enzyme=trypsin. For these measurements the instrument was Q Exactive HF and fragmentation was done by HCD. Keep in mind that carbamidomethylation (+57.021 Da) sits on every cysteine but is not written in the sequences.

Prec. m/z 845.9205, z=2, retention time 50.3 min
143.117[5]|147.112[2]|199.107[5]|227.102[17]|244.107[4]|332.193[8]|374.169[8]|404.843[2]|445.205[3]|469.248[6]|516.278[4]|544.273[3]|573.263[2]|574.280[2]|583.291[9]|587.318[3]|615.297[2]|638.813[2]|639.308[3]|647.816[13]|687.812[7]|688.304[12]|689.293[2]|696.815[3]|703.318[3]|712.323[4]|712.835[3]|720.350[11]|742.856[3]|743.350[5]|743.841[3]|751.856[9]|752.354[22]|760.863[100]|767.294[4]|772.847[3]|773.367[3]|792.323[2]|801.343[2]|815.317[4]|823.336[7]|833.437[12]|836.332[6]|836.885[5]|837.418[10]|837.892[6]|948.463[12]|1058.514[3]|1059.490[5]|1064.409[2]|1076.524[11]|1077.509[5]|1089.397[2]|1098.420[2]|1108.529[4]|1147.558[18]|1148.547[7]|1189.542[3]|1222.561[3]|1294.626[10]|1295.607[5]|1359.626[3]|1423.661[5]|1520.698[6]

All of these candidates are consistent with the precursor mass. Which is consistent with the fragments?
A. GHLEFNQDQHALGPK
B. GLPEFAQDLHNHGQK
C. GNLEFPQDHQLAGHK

Best fit: B
b and y ions that find a matching peak: 1 for A, 18 for B and 1 for C.

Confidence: 0.99
What each peak is:
* 143.117 = a2
* 147.112 = y1
* 199.107 = internal-PE-CO
* 227.102 = internal-PE
* 332.193 = y3
* 374.169 = internal-PEF
* 445.205 = internal-PEFA
* 469.248 = y4
* 516.278 = a5
* 544.273 = b5
* 573.263 = internal-PEFAQ
* 574.280 = y10^2+
* 583.291 = y5
* 638.813 = y11-H2O^2+
* 639.308 = y11-NH3^2+
* 647.816 = y11^2+
* 703.318 = y6-NH3
* 720.350 = y6
* 751.856 = y13-H2O^2+
* 752.354 = y13-NH3^2+
* 760.863 = y13^2+
* 833.437 = y7
* 948.463 = y8
* 1058.514 = y9-H2O
* 1059.490 = y9-NH3
* 1076.524 = y9
* 1108.529 = b10
* 1147.558 = y10
* 1294.626 = y11
* 1359.626 = b12
* 1423.661 = y12
* 1520.698 = y13